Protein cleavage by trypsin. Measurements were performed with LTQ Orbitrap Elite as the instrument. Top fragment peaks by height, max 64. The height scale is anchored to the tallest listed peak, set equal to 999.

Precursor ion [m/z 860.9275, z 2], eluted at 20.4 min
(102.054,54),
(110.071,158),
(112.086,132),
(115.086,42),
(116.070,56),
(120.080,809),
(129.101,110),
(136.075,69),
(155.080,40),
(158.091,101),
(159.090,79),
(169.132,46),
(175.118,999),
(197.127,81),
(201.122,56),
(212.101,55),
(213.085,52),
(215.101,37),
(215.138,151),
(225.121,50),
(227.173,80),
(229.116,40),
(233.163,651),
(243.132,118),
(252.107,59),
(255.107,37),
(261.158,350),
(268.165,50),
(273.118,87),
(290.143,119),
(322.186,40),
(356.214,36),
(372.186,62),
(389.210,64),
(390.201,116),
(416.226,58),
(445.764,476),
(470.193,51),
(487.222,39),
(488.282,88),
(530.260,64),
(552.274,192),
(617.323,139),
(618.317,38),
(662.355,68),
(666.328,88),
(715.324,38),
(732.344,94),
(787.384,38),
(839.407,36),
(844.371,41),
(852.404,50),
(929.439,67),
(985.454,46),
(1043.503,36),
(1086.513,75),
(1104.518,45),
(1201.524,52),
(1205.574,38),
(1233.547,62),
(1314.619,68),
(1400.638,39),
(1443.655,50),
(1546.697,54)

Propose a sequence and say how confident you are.
FLELDTNRDEVVDR 0.99

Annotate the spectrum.
ion	m/z
imm(E)	102.054
imm(R-17)	112.086
imm(F)	120.080
y_1-17	158.091
y_1	175.118
LD-28 internal	201.122
VD internal	215.101
LE-28 internal	215.138
LE-18 internal	225.121
LD internal	229.116
a_2	233.163
LE internal	243.132
b_2	261.158
y_2-17	273.118
y_2	290.143
LEL internal	356.214
b_3-18	372.186
y_3	389.210
b_3	390.201
DTNR internal	487.222
y_4	488.282
y_9^2	552.274
y_5	617.323
b_5	618.317
y_11^2	666.328
y_6-17	715.324
y_6	732.344
y_13^2	787.384
parent-17^2	852.404
y_8-17	985.454
b_9-18	1086.513
b_9	1104.518
y_10-17	1201.524
a_10	1205.574
b_10	1233.547
b_11-18	1314.619
y_12-17	1443.655